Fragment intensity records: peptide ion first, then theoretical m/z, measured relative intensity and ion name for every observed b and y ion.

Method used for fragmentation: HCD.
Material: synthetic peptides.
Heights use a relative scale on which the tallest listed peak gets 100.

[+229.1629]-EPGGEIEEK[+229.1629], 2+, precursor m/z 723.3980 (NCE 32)
(359.21, 96) b1+
(376.28, 17) y1+
(456.27, 2) b2+
(505.32, 16) y2+
(513.29, 3) b3+
(544.30, 26) y8++
(570.31, 2) b4+
(634.36, 12) y3+
(699.35, 9) b5+
(747.45, 11) y4+
(812.44, 5) b6+
(876.49, 3) y5+
(933.51, 7) y6+
(941.48, 9) b7+
(990.53, 6) y7+
(1070.52, 9) b8+
(1087.58, 100) y8+

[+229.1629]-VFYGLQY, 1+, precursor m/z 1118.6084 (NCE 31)
(310.14, 4) y2+
(329.24, 69) b1+
(476.31, 84) b2+
(639.37, 59) b3+
(643.31, 2) y5+
(696.39, 100) b4+
(790.38, 3) y6+
(809.48, 70) b5+
(937.53, 50) b6+

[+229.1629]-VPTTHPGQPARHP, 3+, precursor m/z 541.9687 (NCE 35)
(116.07, 21) y1+
(253.13, 5) y2+
(289.16, 3) y5++
(329.24, 71) b1+
(381.70, 43) y7++
(383.23, 25) b5++
(430.23, 66) y8++
(460.26, 13) b7++
(480.27, 17) y4+
(498.76, 5) y9++
(524.29, 18) b8++
(527.34, 15) b3+
(577.32, 91) y5+
(599.81, 5) y11++
(608.34, 8) b10++
(628.39, 100) b4+
(648.33, 9) y12++
(686.39, 15) b11++
(705.38, 8) y6+
(754.92, 7) b12++
(762.40, 65) y7+
(765.45, 59) b5+
(859.45, 95) y8+
(1198.61, 3) y11+

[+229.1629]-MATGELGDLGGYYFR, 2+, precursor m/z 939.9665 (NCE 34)
(175.12, 23) y1+
(322.19, 4) y2+
(361.21, 44) b1+
(432.25, 35) b2+
(485.25, 6) y3+
(533.30, 18) b3+
(590.32, 10) b4+
(648.31, 3) y4+
(705.34, 3) y5+
(719.36, 35) b5+
(762.36, 10) y6+
(832.44, 16) b6+
(875.44, 100) y7+
(889.47, 6) b7+
(990.47, 6) y8+
(1004.49, 61) b8+
(1047.49, 12) y9+
(1117.58, 9) b9+
(1160.57, 15) y10+
(1174.60, 6) b10+
(1231.62, 14) b11+
(1289.62, 4) y11+
(1346.64, 16) y12+
(1394.68, 8) b12+
(1447.69, 16) y13+
(1518.72, 19) y14+
(1704.81, 4) b14+

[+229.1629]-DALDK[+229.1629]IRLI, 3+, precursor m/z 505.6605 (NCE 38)
(132.10, 7) y1+
(245.19, 10) y2+
(345.20, 27) b1+
(401.29, 4) y3+
(416.23, 26) b2+
(436.32, 81) y5++
(493.83, 6) y6++
(501.31, 100) b5++
(514.37, 5) y4+
(529.32, 14) b3+
(557.85, 34) b6++
(585.89, 49) y8++
(644.35, 44) b4+